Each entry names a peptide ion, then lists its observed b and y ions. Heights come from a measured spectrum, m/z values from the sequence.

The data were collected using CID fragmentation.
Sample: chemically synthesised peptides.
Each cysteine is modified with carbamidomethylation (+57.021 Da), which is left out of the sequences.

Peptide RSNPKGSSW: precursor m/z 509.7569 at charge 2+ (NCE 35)
205.097 : 259 = y1
228.122 : 21 = b4(2+)
244.140 : 49 = b2
292.129 : 396 = y2
292.169 : 396 = b5(2+)
320.680 : 24 = b6(2+)
331.169 : 13 = y6(2+)
358.183 : 630 = b3
364.196 : 91 = b7(2+)
379.161 : 29 = y3
388.190 : 9 = y7(2+)
407.712 : 197 = b8(2+)
436.183 : 71 = y4
455.236 : 96 = b4
564.278 : 38 = y5
583.331 : 999 = b5
640.353 : 218 = b6
661.330 : 261 = y6
727.385 : 264 = b7
775.373 : 26 = y7
814.417 : 89 = b8
862.405 : 45 = y8

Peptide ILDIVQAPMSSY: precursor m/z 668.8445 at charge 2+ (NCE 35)
227.175 : 12 = b2
269.113 : 64 = y2
342.202 : 83 = b3
356.145 : 43 = y3
455.286 : 92 = b4
487.186 : 24 = y4
554.355 : 302 = b5
584.238 : 999 = y5
655.276 : 817 = y6
682.413 : 417 = b6
753.451 : 821 = b7
783.334 : 359 = y7
850.503 : 8 = b8
882.403 : 131 = y8
981.544 : 112 = b9
995.487 : 19 = y9
1068.576 : 100 = b10
1110.514 : 13 = y10
1155.608 : 86 = b11
1223.598 : 1 = y11

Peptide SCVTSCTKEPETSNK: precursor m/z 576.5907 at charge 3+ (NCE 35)
248.070 : 99 = b2
261.156 : 1 = y2
338.169 : 56 = y6(2+)
347.138 : 40 = b3
348.188 : 8 = y3
402.690 : 4 = y7(2+)
448.186 : 18 = b4
449.235 : 21 = y4
462.699 : 30 = b8(2+)
466.738 : 8 = y8(2+)
517.262 : 12 = y9(2+)
527.221 : 37 = b9(2+)
535.218 : 7 = b5
578.278 : 1 = y5
597.277 : 24 = y10(2+)
640.793 : 102 = y11(2+)
675.331 : 87 = y6
691.317 : 524 = y12(2+)
695.249 : 4 = b6
734.308 : 1 = b13(2+)
740.851 : 999 = y13(2+)
796.296 : 4 = b7
804.373 : 19 = y7
820.866 : 10 = y14(2+)
924.391 : 6 = b8
932.468 : 1 = y8
1033.516 : 1 = y9
1053.434 : 20 = b9

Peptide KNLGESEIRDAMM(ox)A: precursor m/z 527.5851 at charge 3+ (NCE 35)
207.129 : 1 = b4(2+)
237.090 : 90 = y2
243.145 : 3 = b2
315.166 : 9 = b6(2+)
355.652 : 3 = y6(2+)
356.229 : 6 = b3
368.131 : 42 = y3
379.688 : 20 = b7(2+)
412.194 : 16 = y7(2+)
413.251 : 15 = b4
436.230 : 17 = b8(2+)
439.168 : 19 = y4
476.715 : 73 = y8(2+)
514.280 : 49 = b9(2+)
520.231 : 1 = y9(2+)
542.293 : 13 = b5
554.195 : 18 = y5
571.794 : 13 = b10(2+)
607.312 : 179 = b11(2+)
613.263 : 6 = y11(2+)
629.325 : 8 = b6
669.805 : 7 = y12(2+)
672.832 : 999 = b12(2+)
710.296 : 23 = y6
726.827 : 23 = y13(2+)
746.350 : 836 = b13(2+)
758.368 : 23 = b7
823.380 : 10 = y7
871.452 : 2 = b8
952.423 : 1 = y8
1039.455 : 1 = y9
1213.617 : 1 = b11
1225.519 : 1 = y11
1344.658 : 1 = b12

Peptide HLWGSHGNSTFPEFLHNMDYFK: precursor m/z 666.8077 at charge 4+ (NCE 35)
219.118 : 36 = b3(2+)
229.126 : 6 = y3(2+)
240.119 : 4 = b6(3+)
251.150 : 130 = b2
259.126 : 30 = b7(3+)
291.145 : 4 = b5(2+)
294.181 : 34 = y2
297.140 : 4 = b8(3+)
326.151 : 10 = b9(3+)
352.160 : 7 = y5(2+)
356.504 : 5 = y8(3+)
359.675 : 51 = b6(2+)
359.834 : 51 = b10(3+)
388.185 : 47 = b7(2+)
405.527 : 5 = y9(3+)
408.856 : 12 = b11(3+)
409.181 : 9 = y6(2+)
437.230 : 35 = b3
441.207 : 11 = b12(3+)
445.207 : 75 = b8(2+)
448.541 : 8 = y10(3+)
457.245 : 170 = y3
477.711 : 82 = y7(2+)
484.221 : 21 = b13(3+)
494.251 : 20 = b4
533.244 : 956 = b14(3+)
534.253 : 461 = y8(2+)
539.247 : 59 = b10(2+)
563.597 : 32 = y13(3+)
570.939 : 21 = b15(3+)
572.271 : 54 = y4
581.283 : 65 = b5
607.787 : 178 = y9(2+)
612.781 : 137 = b11(2+)
616.625 : 97 = b16(3+)
649.630 : 310 = y16(3+)
654.640 : 134 = b17(3+)
661.307 : 16 = b12(2+)
672.308 : 4 = y10(2+)
695.316 : 63 = y17(3+)
698.320 : 33 = b18(3+)
703.312 : 51 = y5
718.342 : 48 = b6
720.834 : 221 = y11(2+)
724.327 : 42 = y18(3+)
725.829 : 235 = b13(2+)
736.662 : 333 = b19(3+)
743.334 : 108 = y19(3+)
775.363 : 105 = b7
791.016 : 136 = b20(3+)
794.369 : 117 = y12(2+)
799.363 : 340 = b14(2+)
805.360 : 999 = y20(3+)
817.355 : 152 = y6
844.893 : 84 = y13(2+)
855.905 : 119 = b15(2+)
888.409 : 152 = y14(2+)
889.406 : 28 = b8
924.434 : 17 = b16(2+)
945.430 : 85 = y15(2+)
954.414 : 159 = y7
973.941 : 203 = y16(2+)
976.438 : 15 = b9
981.456 : 8 = b17(2+)
1042.470 : 35 = y17(2+)
1046.976 : 17 = b18(2+)
1067.498 : 33 = y8
1077.486 : 9 = b10
1085.986 : 3 = y18(2+)
1104.489 : 47 = b19(2+)
1114.497 : 11 = y19(2+)
1186.021 : 36 = b20(2+)
1207.537 : 9 = y20(2+)
1214.566 : 15 = y9
1224.554 : 48 = b11
1321.607 : 1 = b12
1343.609 : 2 = y10
1440.662 : 21 = y11
1587.730 : 1 = y12